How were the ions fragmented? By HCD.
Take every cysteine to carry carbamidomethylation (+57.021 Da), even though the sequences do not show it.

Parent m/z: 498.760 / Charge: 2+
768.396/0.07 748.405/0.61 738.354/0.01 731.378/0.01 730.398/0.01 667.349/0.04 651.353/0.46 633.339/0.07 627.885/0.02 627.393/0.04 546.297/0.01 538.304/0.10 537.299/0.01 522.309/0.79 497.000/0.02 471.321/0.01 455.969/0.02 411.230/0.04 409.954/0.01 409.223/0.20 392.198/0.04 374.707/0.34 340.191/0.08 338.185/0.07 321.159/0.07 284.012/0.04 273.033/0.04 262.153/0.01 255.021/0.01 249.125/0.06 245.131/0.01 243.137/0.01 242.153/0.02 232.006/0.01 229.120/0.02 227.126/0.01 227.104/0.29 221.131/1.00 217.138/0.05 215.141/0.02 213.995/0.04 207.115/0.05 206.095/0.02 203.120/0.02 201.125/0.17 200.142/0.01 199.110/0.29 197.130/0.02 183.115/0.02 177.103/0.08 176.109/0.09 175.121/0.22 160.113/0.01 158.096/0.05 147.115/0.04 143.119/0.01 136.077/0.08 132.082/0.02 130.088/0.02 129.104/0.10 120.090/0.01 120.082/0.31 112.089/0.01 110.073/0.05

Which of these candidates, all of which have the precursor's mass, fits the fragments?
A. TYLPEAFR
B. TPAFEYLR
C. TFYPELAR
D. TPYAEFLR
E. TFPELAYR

Pick E, TFPELAYR. b and y ions matched in the spectrum: 1 for A, 2 for B, 4 for C, 2 for D and 8 for E.

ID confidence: highly likely, 90%
Assignments:
  175.121 y1
  338.185 y2
  409.223 y3
  522.309 y4
  651.353 y5
  748.405 y6
  374.707 y6^2+
  249.125 b2
  158.096 y1-NH3
  321.159 y2-NH3
  392.198 y3-NH3
  633.339 y5-H2O
  730.398 y6-H2O
  731.378 y6-NH3
  221.131 a2
  199.110 internal PE-CO
  215.141 internal EL-CO
  217.138 internal FP-CO
  227.104 internal PE
  243.137 internal EL
  245.131 internal FP
  340.191 internal PEL
  411.230 internal PELA
  112.089 imm R-NH3
  120.082 imm F
  136.077 imm Y